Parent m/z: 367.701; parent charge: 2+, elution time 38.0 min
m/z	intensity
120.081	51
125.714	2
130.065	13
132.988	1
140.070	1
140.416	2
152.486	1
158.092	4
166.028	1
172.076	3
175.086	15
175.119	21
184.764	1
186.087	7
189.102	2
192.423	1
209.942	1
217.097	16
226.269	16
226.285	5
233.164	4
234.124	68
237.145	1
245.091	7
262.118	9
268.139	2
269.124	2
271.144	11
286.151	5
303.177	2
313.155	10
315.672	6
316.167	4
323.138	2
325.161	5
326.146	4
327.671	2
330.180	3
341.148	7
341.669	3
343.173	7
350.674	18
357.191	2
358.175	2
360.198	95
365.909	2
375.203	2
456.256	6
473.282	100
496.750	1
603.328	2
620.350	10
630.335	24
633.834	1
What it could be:
1) GGFLQGR (fair, 75%)
2) GGFLGQR (speculative, 15%)
These differ by one swap of neighbours.
Precursor neutral mass: 733.387 Da
Fragment matches (first sequence):
ion	m/z
imm(F)	120.081
y1-NH3	158.092
y1	175.119
QG internal	186.087
a3	234.124
y4++	237.145
b3	262.118
y3-NH3	343.173
b4-H2O	357.191
y3	360.198
b4	375.203
y4-NH3	456.256
y4	473.282
y5-NH3	603.328
y5	620.350

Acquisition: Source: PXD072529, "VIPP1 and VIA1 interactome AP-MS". Organisms in this study: Synechocystis sp. PCC 6803 and Chlamydomonas reinhardtii. Enzyme: trypsin. Fragmentation mode: HCD.